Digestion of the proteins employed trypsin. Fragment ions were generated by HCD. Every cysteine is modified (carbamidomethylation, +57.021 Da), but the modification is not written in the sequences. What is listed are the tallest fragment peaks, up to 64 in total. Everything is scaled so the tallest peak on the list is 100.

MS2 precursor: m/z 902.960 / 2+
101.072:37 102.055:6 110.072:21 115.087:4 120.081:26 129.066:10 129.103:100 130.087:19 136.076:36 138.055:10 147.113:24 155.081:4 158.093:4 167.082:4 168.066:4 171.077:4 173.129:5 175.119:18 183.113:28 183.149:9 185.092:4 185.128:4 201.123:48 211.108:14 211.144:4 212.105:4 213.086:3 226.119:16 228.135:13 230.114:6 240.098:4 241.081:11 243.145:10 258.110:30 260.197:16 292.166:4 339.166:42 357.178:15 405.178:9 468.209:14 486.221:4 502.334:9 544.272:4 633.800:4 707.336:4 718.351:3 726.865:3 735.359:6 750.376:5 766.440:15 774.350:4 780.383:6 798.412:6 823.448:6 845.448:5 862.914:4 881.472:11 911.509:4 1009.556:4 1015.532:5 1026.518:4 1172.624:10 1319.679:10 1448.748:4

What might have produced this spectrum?
EVQEFYKDTYNKLK (confident)

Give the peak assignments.
imm Q (101.072), a1 (102.055), imm F (120.081), y1-H2O (129.103), y1-NH3 (130.087), imm Y (136.076), y1 (147.113), a2 (201.123), b2-H2O (211.108), int(VQ) (228.135), int(QE-CO) (230.114), int(QE-H2O) (240.098), int(NK) (243.145), int(QE) (258.110), y2 (260.197), int(YK) (292.166), b3-H2O (339.166), b3 (357.178), int(QEF) (405.178), b4-H2O (468.209), b4 (486.221), y4 (502.334), y6 (766.440), y12-NH3 2+ (780.383), y7 (881.472), y8 (1009.556), y9 (1172.624), y10 (1319.679), y11 (1448.748)